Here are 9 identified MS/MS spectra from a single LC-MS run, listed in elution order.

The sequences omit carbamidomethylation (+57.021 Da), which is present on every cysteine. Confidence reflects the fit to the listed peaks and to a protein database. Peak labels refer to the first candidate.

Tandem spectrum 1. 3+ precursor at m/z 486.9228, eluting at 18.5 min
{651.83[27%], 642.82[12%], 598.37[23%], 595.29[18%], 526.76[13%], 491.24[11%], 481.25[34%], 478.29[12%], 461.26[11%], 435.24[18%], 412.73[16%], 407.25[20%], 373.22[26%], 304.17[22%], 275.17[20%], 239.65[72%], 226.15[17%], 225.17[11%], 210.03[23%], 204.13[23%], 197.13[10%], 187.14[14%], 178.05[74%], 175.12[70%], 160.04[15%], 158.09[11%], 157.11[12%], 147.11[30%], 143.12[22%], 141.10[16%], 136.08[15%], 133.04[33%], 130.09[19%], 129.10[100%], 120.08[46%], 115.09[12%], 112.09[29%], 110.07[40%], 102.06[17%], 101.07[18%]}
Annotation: 175.12 [y1 +R] | 304.17 [y4++ +EFR] | 526.76 [y9++] | 595.29 [y10++ +H] | 651.83 [y11++ +I] | 407.25 [b3 +RIH] | 204.13 [b3++] | 478.29 [b4 +A] | 239.65 [b4++] | 275.17 [b5++ +A] | 491.24 [b9++] | 642.82 [b11++ +FR] | 157.11 [y1-H2O] | 158.09 [y1-NH3] | 461.26 [b4-NH3] | 481.25 [prec-NH3+++] | 102.06 [Imm-E] | 110.07 [Imm-H] | 112.09 [Imm-R-NH3] | 120.08 [Imm-F]
Sequence: RIHAASSEEFRR
Estimated confidence: confident, 99%
Lower-ranked matches: none
Matched intensity: 50%

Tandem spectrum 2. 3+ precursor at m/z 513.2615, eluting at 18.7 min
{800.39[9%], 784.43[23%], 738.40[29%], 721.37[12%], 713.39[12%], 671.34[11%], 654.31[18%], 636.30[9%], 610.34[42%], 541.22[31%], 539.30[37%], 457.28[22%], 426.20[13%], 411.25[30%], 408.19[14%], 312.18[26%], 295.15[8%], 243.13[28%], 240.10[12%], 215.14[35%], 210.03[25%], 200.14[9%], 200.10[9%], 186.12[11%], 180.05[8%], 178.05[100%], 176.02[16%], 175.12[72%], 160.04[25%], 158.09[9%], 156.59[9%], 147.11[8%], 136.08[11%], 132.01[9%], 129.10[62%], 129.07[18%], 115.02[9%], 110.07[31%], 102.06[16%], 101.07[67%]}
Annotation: 175.12 [y1 +R] | 312.18 [y2 +H] | 156.59 [y2++] | 411.25 [y3 +V] | 539.30 [y4 +Q] | 610.34 [y5 +A] | 738.40 [y6 +Q] | 158.09 [y1-NH3] | 295.15 [y2-NH3] | 721.37 [y6-NH3] | 426.20 [b4-H2O] | 541.22 [b5-H2O] | 654.31 [b6-H2O] | 102.06 [a1] | 186.12 [internal GK] | 200.10 [internal QA] | 101.07 [Imm-Q] | 110.07 [Imm-H]
Sequence: EGKEDLQQAQVHR
Estimated confidence: confident, 99%
Lower-ranked matches: none
Matched intensity: 50%

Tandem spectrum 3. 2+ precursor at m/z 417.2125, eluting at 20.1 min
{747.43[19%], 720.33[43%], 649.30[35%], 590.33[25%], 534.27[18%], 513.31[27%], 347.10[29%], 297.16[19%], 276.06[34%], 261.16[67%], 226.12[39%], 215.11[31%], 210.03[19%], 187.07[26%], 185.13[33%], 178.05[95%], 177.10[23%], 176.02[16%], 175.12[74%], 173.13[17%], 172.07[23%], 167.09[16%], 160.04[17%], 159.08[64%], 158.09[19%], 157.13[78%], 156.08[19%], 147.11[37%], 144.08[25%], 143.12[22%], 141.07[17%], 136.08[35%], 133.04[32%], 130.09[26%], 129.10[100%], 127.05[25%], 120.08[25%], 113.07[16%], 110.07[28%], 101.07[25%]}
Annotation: 147.11 [y1 +K] | 261.16 [y2 +N] | 534.27 [y4 +CI] | 649.30 [y5 +D] | 720.33 [y6 +A] | 185.13 [b2 +LA] | 129.10 [y1-H2O] | 130.09 [y1-NH3] | 157.13 [a2] | 347.10 [internal ADC] | 133.04 [Imm-C(cam)]
Sequence: LADCINK
Estimated confidence: confident, 99%
Lower-ranked matches: none
Matched intensity: 37%

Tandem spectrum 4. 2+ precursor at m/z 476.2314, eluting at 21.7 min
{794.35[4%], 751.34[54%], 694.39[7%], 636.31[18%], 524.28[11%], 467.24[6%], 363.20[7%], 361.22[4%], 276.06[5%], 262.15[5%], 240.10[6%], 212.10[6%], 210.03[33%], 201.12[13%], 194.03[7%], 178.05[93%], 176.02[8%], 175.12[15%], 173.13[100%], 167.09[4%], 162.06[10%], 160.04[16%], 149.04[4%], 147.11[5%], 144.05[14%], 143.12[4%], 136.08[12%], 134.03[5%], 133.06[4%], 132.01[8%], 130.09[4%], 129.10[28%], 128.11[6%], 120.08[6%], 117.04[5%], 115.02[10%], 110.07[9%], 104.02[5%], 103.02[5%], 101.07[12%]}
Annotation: 175.12 [y1 +R] | 262.15 [y2 +S] | 363.20 [y3 +T] | 636.31 [y5 +CL] | 751.34 [y6 +D] | 201.12 [b2 +TV] | 173.13 [a2]
Sequence: TVDCLTSR
Estimated confidence: confident, 99%
Lower-ranked matches: none
Matched intensity: 37%

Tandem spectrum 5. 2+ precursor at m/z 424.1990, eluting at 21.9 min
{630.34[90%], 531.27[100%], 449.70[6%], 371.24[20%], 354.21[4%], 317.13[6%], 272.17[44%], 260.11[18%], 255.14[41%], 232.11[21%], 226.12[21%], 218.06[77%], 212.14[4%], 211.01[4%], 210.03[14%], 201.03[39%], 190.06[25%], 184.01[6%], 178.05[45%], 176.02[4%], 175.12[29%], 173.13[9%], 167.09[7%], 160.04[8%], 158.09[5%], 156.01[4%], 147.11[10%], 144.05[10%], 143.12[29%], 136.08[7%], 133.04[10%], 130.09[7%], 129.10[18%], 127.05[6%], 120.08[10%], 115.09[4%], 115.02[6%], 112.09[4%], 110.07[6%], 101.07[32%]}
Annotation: 175.12 [y1 +R] | 272.17 [y2 +P] | 371.24 [y3 +V] | 531.27 [y4 +C] | 630.34 [y5 +V] | 218.06 [b2 +GC] | 317.13 [b3 +V] | 158.09 [y1-NH3] | 255.14 [y2-NH3] | 354.21 [y3-NH3] | 190.06 [a2] | 232.11 [internal CV-CO] | 260.11 [internal CV] | 112.09 [Imm-R-NH3] | 133.04 [Imm-C(cam)]
Sequence: GCVCVPR
Estimated confidence: confident, 99%
Lower-ranked matches: none
Matched intensity: 61%

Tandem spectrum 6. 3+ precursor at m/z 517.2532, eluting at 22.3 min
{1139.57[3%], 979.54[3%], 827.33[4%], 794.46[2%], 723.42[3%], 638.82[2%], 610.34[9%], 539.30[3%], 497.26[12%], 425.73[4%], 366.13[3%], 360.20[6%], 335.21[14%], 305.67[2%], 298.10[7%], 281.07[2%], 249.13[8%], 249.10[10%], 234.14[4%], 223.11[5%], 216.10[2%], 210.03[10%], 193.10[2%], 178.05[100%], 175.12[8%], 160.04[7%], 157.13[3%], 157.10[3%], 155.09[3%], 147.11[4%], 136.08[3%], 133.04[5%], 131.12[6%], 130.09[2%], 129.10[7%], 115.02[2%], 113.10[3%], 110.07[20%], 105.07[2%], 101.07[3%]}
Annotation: 175.12 [y1 +R] | 360.20 [y3 +NA] | 497.26 [y4 +H] | 249.13 [y4++] | 610.34 [y5 +L] | 305.67 [y5++] | 723.42 [y6 +L] | 794.46 [y7 +A] | 979.54 [y9 +GQ] | 1139.57 [y10 +C] | 638.82 [y11++ +H] | 827.33 [b7] | 101.07 [Imm-Q] | 110.07 [Imm-H] | 133.04 [Imm-C(cam)]
Sequence: ICHCGQALLHNAR
Estimated confidence: confident, 99%
Lower-ranked matches: none
Matched intensity: 30%

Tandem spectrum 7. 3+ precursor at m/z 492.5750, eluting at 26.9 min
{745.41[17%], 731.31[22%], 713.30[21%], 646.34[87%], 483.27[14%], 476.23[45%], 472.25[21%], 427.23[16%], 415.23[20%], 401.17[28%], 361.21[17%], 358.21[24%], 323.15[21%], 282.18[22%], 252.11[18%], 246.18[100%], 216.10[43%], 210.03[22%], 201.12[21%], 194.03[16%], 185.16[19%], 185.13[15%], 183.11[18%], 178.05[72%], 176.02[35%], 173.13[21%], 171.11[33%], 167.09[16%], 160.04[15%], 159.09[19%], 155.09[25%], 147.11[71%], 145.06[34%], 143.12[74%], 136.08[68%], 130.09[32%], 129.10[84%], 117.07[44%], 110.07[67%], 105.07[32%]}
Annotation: 147.11 [y1 +K] | 246.18 [y2 +V] | 361.21 [y3 +D] | 476.23 [y4 +D] | 646.34 [y6 +GI] | 745.41 [y7 +V] | 145.06 [b2 +GS] | 216.10 [b3 +A] | 731.31 [b7] | 129.10 [y1-H2O] | 130.09 [y1-NH3] | 713.30 [b7-H2O] | 117.07 [a2] | 143.12 [internal GI-CO] | 171.11 [internal GI] | 173.13 [internal TV-CO] | 183.11 [internal TV-H2O] | 201.12 [internal TV] | 252.11 [internal NH] | 323.15 [internal ANH] | 401.17 [internal GIDD] | 110.07 [Imm-H] | 136.08 [Imm-Y]
Sequence: GSANHYTVGIDDVK
Estimated confidence: confident, 99%
Lower-ranked matches: none
Matched intensity: 71%

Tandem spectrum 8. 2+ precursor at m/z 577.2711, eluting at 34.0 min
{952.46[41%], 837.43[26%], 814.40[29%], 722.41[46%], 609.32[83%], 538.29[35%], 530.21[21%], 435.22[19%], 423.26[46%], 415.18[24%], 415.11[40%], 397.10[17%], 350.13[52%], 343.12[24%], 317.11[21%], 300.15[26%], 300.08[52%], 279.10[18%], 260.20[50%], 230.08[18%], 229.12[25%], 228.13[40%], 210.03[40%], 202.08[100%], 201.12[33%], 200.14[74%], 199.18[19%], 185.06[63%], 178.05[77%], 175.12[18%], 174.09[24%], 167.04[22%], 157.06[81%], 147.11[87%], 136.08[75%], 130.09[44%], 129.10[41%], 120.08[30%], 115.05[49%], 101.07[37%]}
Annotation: 147.11 [y1 +K] | 260.20 [y2 +I] | 423.26 [y3 +Y] | 538.29 [y4 +D] | 609.32 [y5 +A] | 722.41 [y6 +L] | 837.43 [y7 +D] | 952.46 [y8 +D] | 202.08 [b2 +SN] | 317.11 [b3 +D] | 129.10 [y1-H2O] | 130.09 [y1-NH3] | 185.06 [b2-NH3] | 300.08 [b3-NH3] | 415.11 [b4-NH3] | 174.09 [a2] | 201.12 [internal DL-CO] | 229.12 [internal DL] | 230.08 [internal ND] | 279.10 [internal DY] | 300.15 [internal DLA] | 350.13 [internal ADY] | 415.18 [internal DDLA] | 136.08 [Imm-Y]
Sequence: SNDDLADYIK
Estimated confidence: confident, 99%
Lower-ranked matches: none
Matched intensity: 64%

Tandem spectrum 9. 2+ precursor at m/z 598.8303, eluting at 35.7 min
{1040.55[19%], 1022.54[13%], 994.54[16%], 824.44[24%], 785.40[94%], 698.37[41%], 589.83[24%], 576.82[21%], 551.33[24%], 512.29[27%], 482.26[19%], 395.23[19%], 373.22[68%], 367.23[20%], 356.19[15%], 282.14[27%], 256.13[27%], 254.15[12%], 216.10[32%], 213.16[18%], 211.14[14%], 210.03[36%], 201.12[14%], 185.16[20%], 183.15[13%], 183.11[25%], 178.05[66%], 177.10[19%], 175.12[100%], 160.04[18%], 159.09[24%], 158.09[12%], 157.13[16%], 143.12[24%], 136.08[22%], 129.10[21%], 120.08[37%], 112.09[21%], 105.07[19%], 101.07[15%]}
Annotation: 175.12 [y1 +R] | 373.22 [y3 +PT] | 282.14 [b3 +(-17.03)-QVA] | 395.23 [b4 +L] | 482.26 [b5 +S] | 824.44 [b7 +WR] | 1022.54 [b9 +PT] | 158.09 [y1-NH3] | 356.19 [y3-NH3] | 512.29 [y4-NH3] | 698.37 [y5-NH3] | 785.40 [y6-NH3] | 183.11 [a2] | 254.15 [a3] | 367.23 [a4] | 994.54 [a9] | 589.83 [prec-H2O++] | 201.12 [internal LS] | 101.07 [Imm-Q] | 112.09 [Imm-R-NH3] | 159.09 [Imm-W]
Sequence: (-17.03)-QVALSWRPTR
Estimated confidence: confident, 99%
Lower-ranked matches: none
Matched intensity: 58%

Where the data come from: Material from Macrostomum lignano was analysed. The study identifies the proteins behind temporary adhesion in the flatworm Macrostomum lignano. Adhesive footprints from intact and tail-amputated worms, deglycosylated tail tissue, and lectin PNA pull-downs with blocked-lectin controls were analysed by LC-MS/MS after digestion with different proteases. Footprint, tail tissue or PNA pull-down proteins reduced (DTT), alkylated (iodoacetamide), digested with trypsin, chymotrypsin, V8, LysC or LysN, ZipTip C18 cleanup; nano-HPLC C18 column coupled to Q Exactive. Conditions of this sample: strain: DV1; material: adhesive footprints. Protease used: trypsin. Mass spectrometer Q Exactive, fragmentation HCD.